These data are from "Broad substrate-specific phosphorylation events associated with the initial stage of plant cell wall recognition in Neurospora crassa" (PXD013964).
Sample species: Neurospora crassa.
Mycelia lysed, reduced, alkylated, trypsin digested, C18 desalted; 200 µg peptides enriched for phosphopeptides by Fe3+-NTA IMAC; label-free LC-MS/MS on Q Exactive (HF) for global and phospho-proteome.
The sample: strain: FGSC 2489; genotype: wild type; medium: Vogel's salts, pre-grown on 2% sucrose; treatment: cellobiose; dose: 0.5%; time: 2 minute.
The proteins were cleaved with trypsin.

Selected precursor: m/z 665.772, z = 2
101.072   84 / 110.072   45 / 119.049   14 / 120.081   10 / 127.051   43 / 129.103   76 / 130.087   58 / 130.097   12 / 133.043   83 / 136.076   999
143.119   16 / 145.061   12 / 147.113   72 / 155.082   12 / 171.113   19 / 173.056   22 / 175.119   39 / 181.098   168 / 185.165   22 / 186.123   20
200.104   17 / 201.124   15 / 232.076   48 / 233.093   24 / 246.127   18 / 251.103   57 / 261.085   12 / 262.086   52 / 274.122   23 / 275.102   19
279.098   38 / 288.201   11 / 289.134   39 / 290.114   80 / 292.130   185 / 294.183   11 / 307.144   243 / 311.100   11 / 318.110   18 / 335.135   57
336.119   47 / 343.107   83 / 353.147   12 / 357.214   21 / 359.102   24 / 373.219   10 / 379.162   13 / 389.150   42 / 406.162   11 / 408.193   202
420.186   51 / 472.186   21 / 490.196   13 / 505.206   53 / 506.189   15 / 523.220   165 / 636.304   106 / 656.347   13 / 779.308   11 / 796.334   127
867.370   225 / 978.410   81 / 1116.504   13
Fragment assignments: 147.11 -> y1, 307.14 -> y2, 408.19 -> y3, 523.22 -> y4, 636.30 -> y5, 796.33 -> y6, 867.37 -> y7, 173.06 -> b2, 336.12 -> b3, 129.10 -> y1-H2O, 130.09 -> y1-NH3, 289.13 -> y2-H2O, 290.11 -> y2-NH3, 505.21 -> y4-H2O, 506.19 -> y4-NH3, 779.31 -> y6-NH3, 978.41 -> y8-NH3, 318.11 -> b3-H2O, 145.06 -> a2, 200.10 -> int. QA, 232.08 -> int. AC(cam), 246.13 -> int. C(cam)I-CO, 251.10 -> int. DY-CO, 262.09 -> int. TC(cam), 274.12 -> int. C(cam)I, 279.10 -> int. DY, 292.13 -> int. YQ, 389.15 -> int. C(cam)ID, 490.20 -> int. C(cam)IDT, 101.07 -> Q immonium, 133.04 -> C(cam) immonium, 136.08 -> Y immonium
Peptide: GDYQAC(cam)IDTC(cam)K
Estimated confidence: almost certain, 99%
Modifications: carbamidomethylation on C6 and carbamidomethylation on C10 | Elemental formula: C53H83N15O21S2 | Calculated monoisotopic mass: 1329.5329 Da | Backbone bonds with an ion: 9 of 10 | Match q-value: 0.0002 | Source protein: Heat shock protein STI1 (NCU00714, Q7SET2) | Neutral mass: 1329.529 Da